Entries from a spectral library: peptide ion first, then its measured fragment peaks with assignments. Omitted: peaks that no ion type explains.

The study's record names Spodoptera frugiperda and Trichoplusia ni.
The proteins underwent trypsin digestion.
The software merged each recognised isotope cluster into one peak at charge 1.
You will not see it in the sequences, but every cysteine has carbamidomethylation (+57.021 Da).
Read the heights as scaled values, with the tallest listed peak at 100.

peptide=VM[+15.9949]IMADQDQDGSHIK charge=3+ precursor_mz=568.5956
247.111 <100> (b2)
656.333 <65> (y6)
360.195 <62> (b3)
541.311 <58> (y5)
899.426 <55> (y8)
1213.555 <30> (y11)
1142.523 <28> (y10)
384.185 <23> (y7-NH3^2)
129.102 <20> (y1-H2O)
147.112 <18> (y1)
187.072 <17> (int(AD))
130.086 <13> (y1-NH3)
Confidence in the match: confident, 99%

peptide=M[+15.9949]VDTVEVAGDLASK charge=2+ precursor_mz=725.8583
1204.610 <100> (y12)
889.463 <93> (y9)
219.116 <83> (a2)
661.350 <53> (y7)
760.421 <44> (y8)
247.112 <38> (b2)
362.139 <28> (b3)
988.544 <18> (y10)
445.179 <17> (b4-H2O)
1089.574 <17> (y11)
418.267 <16> (y4)
590.318 <15> (y6)
129.102 <13> (y1-H2O)
463.186 <10> (b4)
544.241 <10> (b5-H2O)
171.114 <9> (int(VA))
234.147 <9> (y2)
183.114 <7> (b2-CH4SO)
Confidence in the match: confident, 99%

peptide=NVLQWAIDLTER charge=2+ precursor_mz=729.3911
1003.523 <100> (y8)
1244.659 <48> (y10)
186.124 <46> (a2)
817.446 <45> (y7)
214.120 <42> (b2)
1131.577 <42> (y9)
518.294 <26> (y4)
746.409 <19> (y6)
1114.569 <18> (y9-NH3)
327.203 <9> (b3)
175.119 <9> (y1)
633.318 <8> (y5)
Confidence in the match: confident, 99%